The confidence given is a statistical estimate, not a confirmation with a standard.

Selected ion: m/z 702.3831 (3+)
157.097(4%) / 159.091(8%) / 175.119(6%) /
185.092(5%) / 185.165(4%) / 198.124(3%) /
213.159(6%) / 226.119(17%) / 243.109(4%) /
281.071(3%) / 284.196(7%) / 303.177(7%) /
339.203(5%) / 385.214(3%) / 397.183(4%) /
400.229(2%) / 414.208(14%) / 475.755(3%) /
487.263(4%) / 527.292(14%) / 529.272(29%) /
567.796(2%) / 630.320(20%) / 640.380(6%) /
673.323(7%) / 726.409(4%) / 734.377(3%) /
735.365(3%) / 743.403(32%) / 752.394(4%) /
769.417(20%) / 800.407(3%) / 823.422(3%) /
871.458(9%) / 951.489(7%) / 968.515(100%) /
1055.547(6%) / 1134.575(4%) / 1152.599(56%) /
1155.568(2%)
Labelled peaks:
m/z 157.10: PS-CO internal
m/z 175.12: y1
m/z 185.09: PS internal
m/z 198.12: PQ-CO internal
m/z 226.12: PQ internal
m/z 243.11: b2
m/z 303.18: y2
m/z 339.20: PQL internal
m/z 385.21: b6 2+
m/z 397.18: b3-NH3
m/z 414.21: b3
m/z 475.76: y8-H2O 2+
m/z 527.29: b4
m/z 529.27: y4
m/z 567.80: y10-H2O 2+
m/z 630.32: y5
m/z 640.38: b5
m/z 743.40: y6
m/z 752.39: b6-NH3
m/z 769.42: b6
m/z 871.46: y7
m/z 951.49: y8-NH3
m/z 968.52: y8
m/z 1055.55: y9
m/z 1152.60: y10
Rank 1: NQK[+43.0058]LIEIAPSPQLTPEQR (highly likely)
Modifications: carbamylation on K3 | Formula: C91H153N27O30 | Precursor neutral mass: 2104.127 Da

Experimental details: Species of origin: Pseudomonas aeruginosa BWHPSA046. Sample details: strain: PAO1; material: total cell lysate; extract: streptavidin enrichment of desthiobiotin-clicked proteins. The digest was prepared with trypsin. Acquisition instrument: Q Exactive Plus. Note that fragments of known charge are reported as if singly charged.